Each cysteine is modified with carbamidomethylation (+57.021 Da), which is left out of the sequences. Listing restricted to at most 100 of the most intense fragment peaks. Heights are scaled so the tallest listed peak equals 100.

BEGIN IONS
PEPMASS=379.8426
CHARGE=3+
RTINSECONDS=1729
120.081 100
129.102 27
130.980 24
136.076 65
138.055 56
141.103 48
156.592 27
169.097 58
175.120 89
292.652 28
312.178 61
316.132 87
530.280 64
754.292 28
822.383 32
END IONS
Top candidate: PAM(+15.99)YEAFHR (prob. 99%)
PTMs: oxidation on M3; Monoisotopic mass: 1136.5073 Da; Error: -1.2 ppm; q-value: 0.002; From protein: Diaminopimelate decarboxylase (lysA2, Q1LI78); Residues: 317-325; Species: Cupriavidus metallidurans; Order taken from the database: P1-A2, Y4-E5, A6-F7
Marked peaks: 175.120: y1 +R; 312.178: y2 +H; 156.592: y2(2+); 530.280: y4 +AF; 822.383: y6 +YE; 169.097: b2 +PA; 316.132: b3 +M(+15.99); 141.103: a2; 120.081: imm F; 136.076: imm Y

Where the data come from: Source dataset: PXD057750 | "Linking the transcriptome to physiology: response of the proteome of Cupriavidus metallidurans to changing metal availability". Species sampled: Cupriavidus metallidurans CH34. Recorded for this sample: medium: Tris-buffered mineral salt medium with sodium gluconate. enzyme=trypsin. Acquired on Orbitrap Exploris 480 with HCD.